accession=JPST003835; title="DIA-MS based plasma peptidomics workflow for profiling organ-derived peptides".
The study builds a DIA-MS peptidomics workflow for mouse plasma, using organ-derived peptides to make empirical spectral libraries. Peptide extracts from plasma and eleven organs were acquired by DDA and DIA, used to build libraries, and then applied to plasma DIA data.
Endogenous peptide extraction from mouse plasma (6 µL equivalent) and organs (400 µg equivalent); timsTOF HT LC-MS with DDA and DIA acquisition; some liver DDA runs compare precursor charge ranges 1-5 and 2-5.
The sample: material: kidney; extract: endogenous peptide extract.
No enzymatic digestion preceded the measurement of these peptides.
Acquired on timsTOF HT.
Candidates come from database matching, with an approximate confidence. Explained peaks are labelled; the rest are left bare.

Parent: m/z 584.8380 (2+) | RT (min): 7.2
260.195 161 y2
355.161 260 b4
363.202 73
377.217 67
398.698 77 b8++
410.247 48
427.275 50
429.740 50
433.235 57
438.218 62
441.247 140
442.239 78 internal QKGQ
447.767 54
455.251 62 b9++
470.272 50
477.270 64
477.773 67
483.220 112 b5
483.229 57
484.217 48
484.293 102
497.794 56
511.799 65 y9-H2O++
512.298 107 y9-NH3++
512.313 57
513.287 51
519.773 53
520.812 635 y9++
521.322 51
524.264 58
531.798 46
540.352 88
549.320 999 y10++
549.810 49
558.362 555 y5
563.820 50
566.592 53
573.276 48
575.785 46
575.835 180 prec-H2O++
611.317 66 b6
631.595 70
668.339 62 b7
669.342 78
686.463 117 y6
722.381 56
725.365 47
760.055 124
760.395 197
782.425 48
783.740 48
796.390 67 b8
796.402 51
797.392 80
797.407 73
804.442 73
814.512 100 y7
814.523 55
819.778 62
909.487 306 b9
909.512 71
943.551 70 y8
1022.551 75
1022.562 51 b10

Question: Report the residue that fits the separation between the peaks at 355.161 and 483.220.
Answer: Observed 128.059, residue mass 128.059, matched to glutamine (Q).

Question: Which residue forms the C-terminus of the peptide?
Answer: It is lysine (K).

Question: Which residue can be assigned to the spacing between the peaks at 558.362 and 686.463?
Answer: The spacing of 128.101 matches lysine (K), whose residue mass is 128.095.

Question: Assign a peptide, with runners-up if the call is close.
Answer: AGPEQKGQIIK 99%